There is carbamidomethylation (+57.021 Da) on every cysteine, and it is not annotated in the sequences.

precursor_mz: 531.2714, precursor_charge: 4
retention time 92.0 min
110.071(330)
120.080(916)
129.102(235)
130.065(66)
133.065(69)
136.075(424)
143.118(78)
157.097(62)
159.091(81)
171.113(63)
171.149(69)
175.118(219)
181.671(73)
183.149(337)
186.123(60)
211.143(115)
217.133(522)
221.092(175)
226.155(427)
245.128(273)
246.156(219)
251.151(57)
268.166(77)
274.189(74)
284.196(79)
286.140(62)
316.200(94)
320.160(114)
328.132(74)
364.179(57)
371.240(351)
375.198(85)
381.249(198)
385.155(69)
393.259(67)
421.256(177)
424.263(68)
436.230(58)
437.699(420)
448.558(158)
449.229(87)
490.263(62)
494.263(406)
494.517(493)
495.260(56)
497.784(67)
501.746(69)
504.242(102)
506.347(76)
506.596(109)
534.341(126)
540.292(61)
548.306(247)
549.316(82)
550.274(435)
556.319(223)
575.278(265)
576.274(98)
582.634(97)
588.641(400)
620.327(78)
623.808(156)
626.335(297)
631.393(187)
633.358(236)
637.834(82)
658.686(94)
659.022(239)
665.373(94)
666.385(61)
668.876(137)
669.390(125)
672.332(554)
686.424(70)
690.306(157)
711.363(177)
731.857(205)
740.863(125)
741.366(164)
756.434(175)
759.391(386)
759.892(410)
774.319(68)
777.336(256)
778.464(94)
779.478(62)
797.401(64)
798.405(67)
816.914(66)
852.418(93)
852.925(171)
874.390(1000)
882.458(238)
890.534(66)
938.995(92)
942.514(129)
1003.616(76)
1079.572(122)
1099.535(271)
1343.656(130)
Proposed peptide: YGVVADPFGHHWSLGQPVR (very strong)
Modified residues: none; Calculated monoisotopic mass: 2121.0544 Da; Error: +1.0 ppm; Explained intensity: 26%; Cleavages seen: 12 of 18; Source protein: Uncharacterized protein Rv0887c (Rv0887c, P9WKQ3); Position in protein: 135-153; Taxon: Mycobacterium tuberculosis; Observed mass: 2121.056 Da; Order not fixed by the main ion series: Y1-G2, P7-H10, S13-L14, G15-Q16
Ions assigned:
- immonium F, 120.080
- immonium Y, 136.075
- y13++ iso1, 759.892
- y13++, 759.391
- y3, 371.240
- immonium H, 110.071
- y5, 556.319
- y1, 175.118
- b2, 221.092
- y7, 756.434
- y15++ iso1, 852.925
- y8, 942.514
- y9, 1079.572
- b3, 320.160
- y13+++, 506.596
- y15++, 852.418
- immonium W, 159.091
- y2, 274.189
- internal-VAD, 286.140
- b5, 490.263
- y9++, 540.292
- y3++, 186.123
Another precursor seems to contribute: FPLGLIHPFPKPSDAEEAR/4 at m/z 531.03, with b2 245.128, y2 246.156, y3 375.198, y4 504.242, y5 575.278, y6 690.306, y7 777.336, b7 778.464, y8 874.390, y10 1099.535, y12 1343.656

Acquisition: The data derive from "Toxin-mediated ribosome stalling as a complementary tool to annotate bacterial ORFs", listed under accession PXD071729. Sample source (organism): Mycobacterium tuberculosis H37Rv. Proteins were proteolysed with trypsin. Source instrument: Orbitrap Eclipse.